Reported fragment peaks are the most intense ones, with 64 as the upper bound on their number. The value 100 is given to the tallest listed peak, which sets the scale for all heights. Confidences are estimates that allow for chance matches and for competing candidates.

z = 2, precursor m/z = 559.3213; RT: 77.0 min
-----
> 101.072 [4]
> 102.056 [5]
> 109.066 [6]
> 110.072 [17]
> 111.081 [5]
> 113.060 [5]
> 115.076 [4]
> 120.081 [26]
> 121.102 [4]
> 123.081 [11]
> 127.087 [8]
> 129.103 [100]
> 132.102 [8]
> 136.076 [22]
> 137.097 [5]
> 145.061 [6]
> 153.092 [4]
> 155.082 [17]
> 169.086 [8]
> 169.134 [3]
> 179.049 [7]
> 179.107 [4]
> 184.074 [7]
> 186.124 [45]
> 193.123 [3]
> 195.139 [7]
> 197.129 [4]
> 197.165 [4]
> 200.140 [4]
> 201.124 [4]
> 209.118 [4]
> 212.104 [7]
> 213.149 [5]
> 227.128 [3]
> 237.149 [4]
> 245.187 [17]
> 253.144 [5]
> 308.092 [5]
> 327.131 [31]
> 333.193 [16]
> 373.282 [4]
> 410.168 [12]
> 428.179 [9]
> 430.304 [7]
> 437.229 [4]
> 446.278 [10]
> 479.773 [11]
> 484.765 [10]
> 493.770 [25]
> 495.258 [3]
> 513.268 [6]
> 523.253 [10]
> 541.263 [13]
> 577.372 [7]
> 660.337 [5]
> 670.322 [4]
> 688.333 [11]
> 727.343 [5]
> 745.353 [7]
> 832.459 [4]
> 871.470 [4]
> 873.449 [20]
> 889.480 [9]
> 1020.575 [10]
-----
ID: PGGDTIFGKII - 0.99
Calculated mass: 1116.6179 Da
Intensity explained: 53%
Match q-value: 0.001
Protein: Adenosine 5'-monophosphoramidase HINT1 (Hint1, P70349)
Position in protein: 13-23
Organism: Mus musculus
Fragment annotation:
F immonium	120.081
a(2)	127.087
y(1)	132.102
b(2)	155.082
int GK	186.124
b(3)	212.104
y(2)	245.187
b(4)	327.131
int FGK	333.193
y(3)	373.282
b(5)-H2O	410.168
b(5)	428.179
y(4)	430.304
b(9)^2	437.229
int IFGK	446.278
b(10)-H2O^2	484.765
b(10)^2	493.770
a(6)	513.268
b(6)-H2O	523.253
b(6)	541.263
y(5)	577.372
a(7)	660.337
b(7)-H2O	670.322
b(7)	688.333
b(8)-H2O	727.343
b(8)	745.353
b(9)	873.449
y(10)	1020.575

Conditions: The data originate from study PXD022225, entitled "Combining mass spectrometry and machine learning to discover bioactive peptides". The sample is from Mus musculus. Conditions of this sample: material: brain; strain: C57BL/KS; genotype: Lepr db/+; health: lean control; time: age 15 weeks. Prep note: protease digestion skipped. MS2 fragmentation method: HCD.